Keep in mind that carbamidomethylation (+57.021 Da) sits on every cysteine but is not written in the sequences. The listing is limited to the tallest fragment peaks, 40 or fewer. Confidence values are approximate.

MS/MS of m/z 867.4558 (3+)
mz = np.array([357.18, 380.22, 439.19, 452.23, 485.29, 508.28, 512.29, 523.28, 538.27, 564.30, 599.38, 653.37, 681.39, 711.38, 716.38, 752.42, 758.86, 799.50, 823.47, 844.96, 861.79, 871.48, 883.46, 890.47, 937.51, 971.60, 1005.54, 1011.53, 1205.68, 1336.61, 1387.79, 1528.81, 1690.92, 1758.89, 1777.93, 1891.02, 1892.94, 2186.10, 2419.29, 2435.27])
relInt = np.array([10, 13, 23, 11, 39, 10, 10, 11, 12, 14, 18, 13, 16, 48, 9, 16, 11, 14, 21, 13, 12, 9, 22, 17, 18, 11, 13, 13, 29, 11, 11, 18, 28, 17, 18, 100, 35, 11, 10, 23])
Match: VAPATAAVAAPPAWIMAQATPEPAAAR - strong
Calculated mass: 2599.3581 Da | Precursor mass error: -4.8 ppm | Matched intensity: 32% | From protein: DNA 3'-5' helicase (addA, A0A0H3CCR6) | Species: Caulobacter vibrioides | Precursor neutral mass: 2599.346 Da | Residues the ladder does not order: V1-V8, P11-I15, M16-A17, A19-T20, P21-E22, P23-R27
Fragment assignments:
485.29	y5
711.38	y7
883.46	y9
1011.53	y10
1777.93	y17
681.39	b8
752.42	b9
823.47	b10
1387.79	b15
564.30	b7-H2O
861.79	p-NH3+++
452.23	PPAW internal

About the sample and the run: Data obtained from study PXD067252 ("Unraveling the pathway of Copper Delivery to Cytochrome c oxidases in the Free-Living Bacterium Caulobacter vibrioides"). The material is from Caulobacter vibrioides NA1000. Recorded for this sample: strain: NA1000; material: whole cells. Digestion: trypsin. For these measurements the instrument was timsTOF Pro.